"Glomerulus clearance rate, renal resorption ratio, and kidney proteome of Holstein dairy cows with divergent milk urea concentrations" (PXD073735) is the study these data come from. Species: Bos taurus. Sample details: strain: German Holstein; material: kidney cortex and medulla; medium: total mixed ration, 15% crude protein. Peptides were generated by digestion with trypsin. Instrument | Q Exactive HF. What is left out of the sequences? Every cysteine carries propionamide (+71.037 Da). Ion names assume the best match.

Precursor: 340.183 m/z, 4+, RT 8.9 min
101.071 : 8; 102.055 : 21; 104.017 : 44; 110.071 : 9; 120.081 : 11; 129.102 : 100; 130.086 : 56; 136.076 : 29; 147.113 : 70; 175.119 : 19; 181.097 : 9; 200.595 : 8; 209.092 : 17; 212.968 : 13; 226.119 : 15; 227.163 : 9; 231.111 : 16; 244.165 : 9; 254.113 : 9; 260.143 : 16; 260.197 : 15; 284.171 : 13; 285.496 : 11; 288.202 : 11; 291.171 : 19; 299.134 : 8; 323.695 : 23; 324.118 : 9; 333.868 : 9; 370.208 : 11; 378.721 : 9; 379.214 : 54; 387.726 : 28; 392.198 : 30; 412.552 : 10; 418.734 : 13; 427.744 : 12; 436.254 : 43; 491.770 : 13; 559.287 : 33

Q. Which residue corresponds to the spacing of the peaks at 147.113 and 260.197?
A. A gap of 113.084 fits leucine or isoleucine (L/I), residue mass 113.084.

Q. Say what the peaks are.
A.
y1 +K	147.113
y2 +L	260.197
y5++ +RET	323.695
y6++ +Q	387.726
y7++ +P	436.254
y7+++	291.171
y1-H2O	129.102
y1-NH3	130.086
y6-H2O++	378.721
y6-NH3++	379.214
y7-NH3++	427.744
y8-H2O++	491.770
b2-NH3	226.119
Q immonium	101.071
E immonium	102.055

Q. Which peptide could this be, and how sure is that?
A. NKDEPQRETLK (99%)

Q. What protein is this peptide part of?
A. CD9 antigen (CD9, P30932), residues 132 to 142.

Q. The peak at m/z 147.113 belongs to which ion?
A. That peak, m/z 147.113, is y1: the last residue (K), charge 1+.

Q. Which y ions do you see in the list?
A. y1, y2, y5, y6 and y7.

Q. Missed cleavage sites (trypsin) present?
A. 2 altogether: after K2 and R7.